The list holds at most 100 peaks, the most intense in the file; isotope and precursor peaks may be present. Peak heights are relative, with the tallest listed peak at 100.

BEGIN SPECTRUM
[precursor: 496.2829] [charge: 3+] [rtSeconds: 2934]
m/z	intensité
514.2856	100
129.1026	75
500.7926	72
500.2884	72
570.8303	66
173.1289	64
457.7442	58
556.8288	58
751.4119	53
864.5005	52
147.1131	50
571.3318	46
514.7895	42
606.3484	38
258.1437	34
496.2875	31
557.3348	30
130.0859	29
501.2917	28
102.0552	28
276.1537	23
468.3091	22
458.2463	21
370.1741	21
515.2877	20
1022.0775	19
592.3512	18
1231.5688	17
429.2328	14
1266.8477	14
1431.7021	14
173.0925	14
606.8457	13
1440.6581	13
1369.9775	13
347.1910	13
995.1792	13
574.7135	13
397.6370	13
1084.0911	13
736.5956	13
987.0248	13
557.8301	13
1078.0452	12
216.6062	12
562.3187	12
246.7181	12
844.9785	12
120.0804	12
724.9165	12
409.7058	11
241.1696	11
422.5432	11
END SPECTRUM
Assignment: RLRSGGTEGLLAEK 0.90
Mods: none
Chemical formula: C62H111N21O21
Calculated mass: 1485.8263 Da
Mass error: +0.4 ppm
Intensity explained: 45%
Backbone bonds with an ion: 6 of 13
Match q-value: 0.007
Protein: Signal recognition particle subunit SRP68 (SRP68, Q9UHB9)
Protein positions: 264-277
Organism: Homo sapiens
Neutral mass: 1485.827 Da
Ion assignments:
* 102.0552 = imm(E)
* 129.1026 = y1-H2O
* 130.0859 = y1-NH3
* 147.1131 = y1
* 258.1437 = y2-H2O
* 276.1537 = y2
* 347.1910 = y3
* 429.2328 = b8(2+)
* 457.7442 = b9(2+)
* 458.2463 = b9(2+) M+1
* 514.2856 = b10(2+)
* 514.7895 = b10(2+) M+1
* 515.2877 = b10(2+) M+2
* 562.3187 = b11-NH3(2+)
* 570.8303 = b11(2+)
* 571.3318 = b11(2+) M+1
* 606.3484 = b12(2+)
* 606.8457 = b12(2+) M+1

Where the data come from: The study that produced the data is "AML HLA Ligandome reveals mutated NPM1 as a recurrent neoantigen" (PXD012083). The sample comes from Homo sapiens. Recorded for this sample: material: peripheral blood mononuclear cells; clinical group: acute myeloid leukemia; extract: HLA-bound peptides (immunoprecipitation). No protease was used to prepare these peptides. MS/MS fragmentation: HCD.